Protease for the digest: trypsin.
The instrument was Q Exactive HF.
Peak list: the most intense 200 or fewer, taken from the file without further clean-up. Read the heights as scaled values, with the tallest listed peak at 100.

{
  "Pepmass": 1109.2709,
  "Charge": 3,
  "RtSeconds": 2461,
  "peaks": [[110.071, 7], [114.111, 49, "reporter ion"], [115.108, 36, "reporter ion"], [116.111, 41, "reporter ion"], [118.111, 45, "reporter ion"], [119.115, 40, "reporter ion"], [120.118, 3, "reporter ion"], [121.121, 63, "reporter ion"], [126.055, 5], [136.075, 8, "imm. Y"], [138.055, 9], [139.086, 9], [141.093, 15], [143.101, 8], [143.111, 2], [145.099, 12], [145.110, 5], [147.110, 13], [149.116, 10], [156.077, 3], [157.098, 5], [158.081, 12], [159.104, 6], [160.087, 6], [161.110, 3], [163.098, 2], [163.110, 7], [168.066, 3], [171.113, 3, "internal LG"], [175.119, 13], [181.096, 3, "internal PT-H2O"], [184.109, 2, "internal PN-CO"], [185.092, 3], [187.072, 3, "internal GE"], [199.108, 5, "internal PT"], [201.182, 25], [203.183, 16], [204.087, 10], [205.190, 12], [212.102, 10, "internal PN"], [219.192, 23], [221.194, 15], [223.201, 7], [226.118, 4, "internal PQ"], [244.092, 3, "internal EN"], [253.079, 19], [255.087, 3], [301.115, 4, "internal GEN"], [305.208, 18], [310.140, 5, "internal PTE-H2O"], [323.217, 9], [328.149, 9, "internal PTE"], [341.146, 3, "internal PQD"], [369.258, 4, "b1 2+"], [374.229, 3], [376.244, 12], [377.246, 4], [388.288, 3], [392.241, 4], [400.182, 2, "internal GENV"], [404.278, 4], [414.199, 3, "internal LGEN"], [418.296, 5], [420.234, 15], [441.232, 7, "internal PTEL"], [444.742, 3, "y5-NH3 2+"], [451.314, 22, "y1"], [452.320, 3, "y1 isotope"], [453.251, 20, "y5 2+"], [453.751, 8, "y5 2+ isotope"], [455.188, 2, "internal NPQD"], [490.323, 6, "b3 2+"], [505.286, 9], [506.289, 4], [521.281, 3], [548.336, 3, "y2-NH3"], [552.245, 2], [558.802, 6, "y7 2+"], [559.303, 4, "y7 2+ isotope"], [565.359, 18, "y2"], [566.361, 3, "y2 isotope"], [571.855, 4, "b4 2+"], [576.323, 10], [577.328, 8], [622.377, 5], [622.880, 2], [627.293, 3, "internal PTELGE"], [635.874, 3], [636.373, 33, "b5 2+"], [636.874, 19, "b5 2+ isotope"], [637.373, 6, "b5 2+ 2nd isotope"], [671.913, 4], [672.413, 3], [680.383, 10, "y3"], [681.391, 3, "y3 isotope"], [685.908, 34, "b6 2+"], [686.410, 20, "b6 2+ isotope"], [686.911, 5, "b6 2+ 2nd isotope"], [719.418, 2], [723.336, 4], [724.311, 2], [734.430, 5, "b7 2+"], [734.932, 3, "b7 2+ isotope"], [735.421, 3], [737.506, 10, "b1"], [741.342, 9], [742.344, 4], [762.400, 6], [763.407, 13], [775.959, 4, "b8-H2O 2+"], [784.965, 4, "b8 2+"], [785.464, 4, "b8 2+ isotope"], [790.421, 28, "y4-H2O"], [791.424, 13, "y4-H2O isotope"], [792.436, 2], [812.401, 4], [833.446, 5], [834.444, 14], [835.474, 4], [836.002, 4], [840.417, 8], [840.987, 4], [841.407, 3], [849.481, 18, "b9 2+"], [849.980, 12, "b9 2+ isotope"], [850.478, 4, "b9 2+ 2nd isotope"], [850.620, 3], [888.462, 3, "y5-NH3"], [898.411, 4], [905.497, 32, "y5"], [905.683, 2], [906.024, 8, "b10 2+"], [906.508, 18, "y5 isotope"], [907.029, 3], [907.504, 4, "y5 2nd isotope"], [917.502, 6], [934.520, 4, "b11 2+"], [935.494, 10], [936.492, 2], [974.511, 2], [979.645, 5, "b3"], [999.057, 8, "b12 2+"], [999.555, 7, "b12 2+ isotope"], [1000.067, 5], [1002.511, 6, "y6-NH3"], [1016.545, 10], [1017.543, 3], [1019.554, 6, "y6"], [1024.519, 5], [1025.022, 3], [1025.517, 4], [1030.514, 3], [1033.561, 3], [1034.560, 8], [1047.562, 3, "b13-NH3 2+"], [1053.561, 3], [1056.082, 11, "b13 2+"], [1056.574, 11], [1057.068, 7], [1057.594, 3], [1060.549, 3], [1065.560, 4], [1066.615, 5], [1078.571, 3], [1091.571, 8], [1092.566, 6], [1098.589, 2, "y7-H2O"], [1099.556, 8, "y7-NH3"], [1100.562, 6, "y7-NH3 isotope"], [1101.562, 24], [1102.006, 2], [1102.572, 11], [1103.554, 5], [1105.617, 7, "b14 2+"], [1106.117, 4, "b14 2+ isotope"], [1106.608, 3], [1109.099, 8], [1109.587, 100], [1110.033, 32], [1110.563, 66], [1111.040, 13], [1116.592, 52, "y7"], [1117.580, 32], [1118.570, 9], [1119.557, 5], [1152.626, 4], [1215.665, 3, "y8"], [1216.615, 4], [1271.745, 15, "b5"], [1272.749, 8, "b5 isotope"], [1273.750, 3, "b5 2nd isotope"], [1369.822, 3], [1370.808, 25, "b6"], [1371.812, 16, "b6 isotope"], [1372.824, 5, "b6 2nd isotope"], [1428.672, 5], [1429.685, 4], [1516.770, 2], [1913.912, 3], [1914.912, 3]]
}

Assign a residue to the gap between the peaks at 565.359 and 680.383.
The spacing comes out at 115.024. That corresponds to aspartate (D), residue mass 115.027.

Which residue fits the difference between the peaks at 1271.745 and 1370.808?
Taking the difference yields 99.063, in agreement with valine (V), residue mass 99.068.

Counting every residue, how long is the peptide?
It contains 21 residues.

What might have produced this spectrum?
[+304.2054]-K[+304.2054]LEYEVPTELGENVPNPQDNK[+304.2054] (confident)